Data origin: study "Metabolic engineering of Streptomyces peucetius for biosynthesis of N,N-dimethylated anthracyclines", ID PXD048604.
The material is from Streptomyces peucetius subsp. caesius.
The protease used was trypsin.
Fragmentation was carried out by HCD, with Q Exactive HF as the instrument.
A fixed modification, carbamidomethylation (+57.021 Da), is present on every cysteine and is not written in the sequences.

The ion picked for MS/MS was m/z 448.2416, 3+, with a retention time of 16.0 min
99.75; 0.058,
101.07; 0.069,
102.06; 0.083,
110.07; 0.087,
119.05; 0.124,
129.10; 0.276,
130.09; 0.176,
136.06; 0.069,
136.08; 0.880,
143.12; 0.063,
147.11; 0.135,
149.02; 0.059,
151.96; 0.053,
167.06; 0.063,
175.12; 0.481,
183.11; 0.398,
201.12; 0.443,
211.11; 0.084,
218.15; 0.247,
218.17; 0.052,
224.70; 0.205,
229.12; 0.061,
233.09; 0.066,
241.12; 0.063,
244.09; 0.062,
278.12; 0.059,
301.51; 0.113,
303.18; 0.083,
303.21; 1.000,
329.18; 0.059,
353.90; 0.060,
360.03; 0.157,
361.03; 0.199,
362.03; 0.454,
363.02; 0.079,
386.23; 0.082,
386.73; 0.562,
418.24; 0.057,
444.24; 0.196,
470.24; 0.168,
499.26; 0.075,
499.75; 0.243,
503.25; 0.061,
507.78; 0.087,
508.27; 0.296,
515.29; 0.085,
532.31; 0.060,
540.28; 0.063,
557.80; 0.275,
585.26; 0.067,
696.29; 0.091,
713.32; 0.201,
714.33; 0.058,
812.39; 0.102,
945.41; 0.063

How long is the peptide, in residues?
A total of 11 residues.

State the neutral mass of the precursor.
Take the m/z, subtract 1.00728, multiply what remains by 3, and you get 1341.703 Da.

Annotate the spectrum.
  175.12 y1+ +R
  303.21 y2+ +K
  418.24 y3+ +N(+0.98)
  515.29 y4+ +P
  386.73 y6++ +TR
  444.24 y7++ +D
  508.27 y8++ +Q
  557.80 y9++ +V
  229.12 b2+ +EV
  499.26 y8-H2O++
  499.75 y8-NH3++
  211.11 b2-H2O+
  102.06 a1+
  201.12 a2+
  244.09 int QD
  470.24 int DTRP
  101.07 imm. Q

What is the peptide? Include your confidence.
EVVQDTRPN(+0.98)KR
How sure: confident

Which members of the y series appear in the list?
y1, y2, y3, y4, y6, y7, y8 and y9.